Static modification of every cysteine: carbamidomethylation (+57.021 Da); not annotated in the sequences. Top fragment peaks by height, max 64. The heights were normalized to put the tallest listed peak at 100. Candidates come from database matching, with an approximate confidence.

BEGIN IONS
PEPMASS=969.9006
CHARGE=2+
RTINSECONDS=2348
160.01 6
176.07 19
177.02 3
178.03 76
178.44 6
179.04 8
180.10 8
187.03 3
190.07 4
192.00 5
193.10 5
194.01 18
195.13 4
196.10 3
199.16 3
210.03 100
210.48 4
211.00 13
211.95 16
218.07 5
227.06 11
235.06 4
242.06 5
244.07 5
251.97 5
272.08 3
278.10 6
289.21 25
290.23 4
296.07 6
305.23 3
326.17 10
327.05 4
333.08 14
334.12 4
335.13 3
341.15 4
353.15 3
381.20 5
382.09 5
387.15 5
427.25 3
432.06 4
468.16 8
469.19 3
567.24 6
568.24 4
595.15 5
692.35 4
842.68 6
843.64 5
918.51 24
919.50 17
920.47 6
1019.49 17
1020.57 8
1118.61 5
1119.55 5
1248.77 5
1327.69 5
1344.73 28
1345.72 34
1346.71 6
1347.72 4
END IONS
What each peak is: 289.21 (y2 +NR) | 918.51 (y7) | 1019.49 (y8 +T) | 1344.73 (y11 +PEV) | 595.15 (b5) | 387.15 (y3-NH3) | 1327.69 (y11-NH3) | 567.24 (a5) | 919.50 (y7 M+1) | 1020.57 (y8 M+1)
Leading candidate: VDCGYPEVTPEQCN(deam)NR
Reliability: moderate, 70%
Not ruled out: VDCGYPEVTPEQCNN(deam)R (very low, 5%)

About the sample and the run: Enzyme: trypsin. Precursors were fragmented using HCD. Expect fragment mass errors of up to 0.5 m/z.